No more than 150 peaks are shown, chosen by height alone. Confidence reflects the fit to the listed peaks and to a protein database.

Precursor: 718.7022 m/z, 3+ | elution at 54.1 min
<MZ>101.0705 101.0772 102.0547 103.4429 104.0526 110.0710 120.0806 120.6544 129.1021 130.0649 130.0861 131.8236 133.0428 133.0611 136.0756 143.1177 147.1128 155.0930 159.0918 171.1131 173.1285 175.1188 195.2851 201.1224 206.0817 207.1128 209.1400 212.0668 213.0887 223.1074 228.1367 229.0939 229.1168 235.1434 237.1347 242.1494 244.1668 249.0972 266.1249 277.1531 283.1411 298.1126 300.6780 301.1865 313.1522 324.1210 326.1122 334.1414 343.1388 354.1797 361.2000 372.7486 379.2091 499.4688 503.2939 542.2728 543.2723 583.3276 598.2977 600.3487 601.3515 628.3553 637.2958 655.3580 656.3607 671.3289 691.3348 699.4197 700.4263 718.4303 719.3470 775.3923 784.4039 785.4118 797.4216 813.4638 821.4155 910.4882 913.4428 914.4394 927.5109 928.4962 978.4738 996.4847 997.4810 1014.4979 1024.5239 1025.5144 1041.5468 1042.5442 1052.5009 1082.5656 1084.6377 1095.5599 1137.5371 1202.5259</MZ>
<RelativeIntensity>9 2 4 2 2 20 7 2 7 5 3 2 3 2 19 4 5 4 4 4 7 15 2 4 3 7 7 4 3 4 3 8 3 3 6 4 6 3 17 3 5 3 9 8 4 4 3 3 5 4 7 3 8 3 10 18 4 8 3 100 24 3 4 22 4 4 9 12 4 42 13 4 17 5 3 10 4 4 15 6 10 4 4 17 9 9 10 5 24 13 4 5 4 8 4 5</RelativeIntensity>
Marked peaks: 101.07 [Q immonium] | 102.05 [E immonium] | 110.07 [H immonium] | 136.08 [Y immonium] | 173.13 [int TV-CO] | 175.12 [y1+] | 201.12 [int TV] | 228.14 [int NL] | 229.09 [int NN] | 242.15 [int QL] | 249.10 [b2-NH3+] | 266.12 [b2+] | 277.15 [int LY] | 300.68 [y5++] | 313.15 [int PTN] | 343.14 [int NNN] | 361.20 [b3-H2O+] | 379.21 [b3+] | 503.29 [y4+] | 542.27 [b4+] | 543.27 [b4+ 13C] | 583.33 [y5-NH3+] | 600.35 [y5+] | 601.35 [y5+ 13C] | 655.36 [b5+] | 656.36 [b5+ 13C] | 671.33 [b11++] | 699.42 [y6+] | 700.43 [y6+ 13C] | 784.40 [b6+] | 785.41 [b6+ 13C] | 813.46 [y7+] | 910.49 [y8-NH3+] | 913.44 [b7+] | 914.44 [b7+ 13C] | 927.51 [y8+] | 996.48 [b8-H2O+] | 997.48 [b8-H2O+ 13C] | 1014.50 [b8+] | 1024.52 [y9-NH3+] | 1041.55 [y9+] | 1042.54 [y9+ 13C] | 1095.56 [b9-H2O+]
Likeliest peptide: HQLYIEETVNNNVPTNLR
Match probability: 99%
Modified residues: none; Chemical formula: C93H148N28O31; Calculated mass: 2153.0865 Da; Bonds covered: 14 of 17; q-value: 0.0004; Source protein: Fibrinogen beta chain (FGB, A0A6J2DE39); Protein positions: 172-189; Species: Zalophus californianus; Order not shown by the fragments: H1-Q2, T15-L17

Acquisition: The origin of the sample is Zalophus californianus. The sample: material: plasma, undepleted. The proteins had been digested by trypsin. Instrument: Orbitrap Fusion Lumos.